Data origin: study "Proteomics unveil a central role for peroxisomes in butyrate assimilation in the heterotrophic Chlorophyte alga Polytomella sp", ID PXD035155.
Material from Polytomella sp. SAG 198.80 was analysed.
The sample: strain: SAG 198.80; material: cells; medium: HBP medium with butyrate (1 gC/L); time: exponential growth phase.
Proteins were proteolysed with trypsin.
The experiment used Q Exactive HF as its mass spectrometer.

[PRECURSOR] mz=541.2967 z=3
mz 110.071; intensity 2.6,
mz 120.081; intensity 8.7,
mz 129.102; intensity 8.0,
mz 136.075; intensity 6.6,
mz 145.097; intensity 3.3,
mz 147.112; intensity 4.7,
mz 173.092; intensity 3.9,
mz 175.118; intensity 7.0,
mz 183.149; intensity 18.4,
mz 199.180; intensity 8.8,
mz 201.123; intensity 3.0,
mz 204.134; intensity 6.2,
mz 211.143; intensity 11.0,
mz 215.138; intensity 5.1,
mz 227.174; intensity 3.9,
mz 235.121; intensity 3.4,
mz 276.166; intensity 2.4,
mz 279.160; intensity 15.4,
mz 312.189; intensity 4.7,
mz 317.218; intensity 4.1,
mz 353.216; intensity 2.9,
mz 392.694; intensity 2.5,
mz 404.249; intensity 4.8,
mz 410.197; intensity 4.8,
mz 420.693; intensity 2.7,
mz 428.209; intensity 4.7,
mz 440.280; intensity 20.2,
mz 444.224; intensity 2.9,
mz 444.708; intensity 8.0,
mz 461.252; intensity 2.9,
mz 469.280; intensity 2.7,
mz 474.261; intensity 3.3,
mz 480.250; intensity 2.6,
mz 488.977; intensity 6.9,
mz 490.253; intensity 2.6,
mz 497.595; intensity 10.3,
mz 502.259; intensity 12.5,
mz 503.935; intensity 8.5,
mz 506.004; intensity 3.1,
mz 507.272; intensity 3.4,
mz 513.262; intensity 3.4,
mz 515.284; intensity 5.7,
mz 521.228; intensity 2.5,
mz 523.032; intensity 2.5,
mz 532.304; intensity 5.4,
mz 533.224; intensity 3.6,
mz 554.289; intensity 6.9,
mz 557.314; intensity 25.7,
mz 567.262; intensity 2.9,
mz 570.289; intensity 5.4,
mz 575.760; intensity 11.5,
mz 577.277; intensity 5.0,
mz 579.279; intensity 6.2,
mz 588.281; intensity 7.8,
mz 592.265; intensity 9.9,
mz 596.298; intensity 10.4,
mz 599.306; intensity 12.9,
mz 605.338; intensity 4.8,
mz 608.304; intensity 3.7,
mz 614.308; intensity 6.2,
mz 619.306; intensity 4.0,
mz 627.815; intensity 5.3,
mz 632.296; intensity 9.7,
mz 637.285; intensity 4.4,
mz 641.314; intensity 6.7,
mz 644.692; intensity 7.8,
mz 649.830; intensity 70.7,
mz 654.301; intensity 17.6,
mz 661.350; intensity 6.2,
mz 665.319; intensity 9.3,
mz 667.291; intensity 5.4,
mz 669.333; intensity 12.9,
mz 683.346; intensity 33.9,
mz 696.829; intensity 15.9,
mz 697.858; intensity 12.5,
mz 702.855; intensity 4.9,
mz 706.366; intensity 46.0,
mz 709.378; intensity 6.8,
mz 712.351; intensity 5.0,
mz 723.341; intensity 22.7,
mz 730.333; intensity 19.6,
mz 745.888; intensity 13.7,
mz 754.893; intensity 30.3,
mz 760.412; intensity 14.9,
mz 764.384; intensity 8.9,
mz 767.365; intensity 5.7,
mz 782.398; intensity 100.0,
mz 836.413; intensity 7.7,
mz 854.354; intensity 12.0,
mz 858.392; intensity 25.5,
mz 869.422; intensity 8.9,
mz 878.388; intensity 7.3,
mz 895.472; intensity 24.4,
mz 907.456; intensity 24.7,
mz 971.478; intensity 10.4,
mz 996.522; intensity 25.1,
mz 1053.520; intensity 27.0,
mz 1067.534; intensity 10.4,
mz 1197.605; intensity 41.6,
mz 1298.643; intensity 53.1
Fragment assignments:
147.112  y1
204.134  y2
317.218  y3
404.249  y4
532.304  y5
782.398  y7
895.472  y8
996.522  y9
1197.605  y11
599.306  y11++
1298.643  y12
649.830  y12++
706.366  y13++
754.893  y14++
211.143  b2
129.102  y1-H2O
515.284  y5-NH3
665.319  y6-H2O
764.384  y7-H2O
490.253  y9-NH3++
641.314  y12-NH3++
697.858  y13-NH3++
745.888  y14-H2O++
709.378  b7-H2O
183.149  a2
201.123  int(SL)
215.138  int(LT)
312.189  int(PLT)
513.262  int(PLTSN)
614.308  int(PLTSNT)
Proposed peptide: IPLTSNTIVEQSLGK with a sodium ion in place of a proton (+21.982 Da); the site is not settled
ID confidence: high
Competing matches: none in contention
From protein: 60S ribosomal protein L7 (PPAR00522_LOCUS6996, A0A7S0YHE6)
Position in protein: 158-172
Observed mass: 1620.868 Da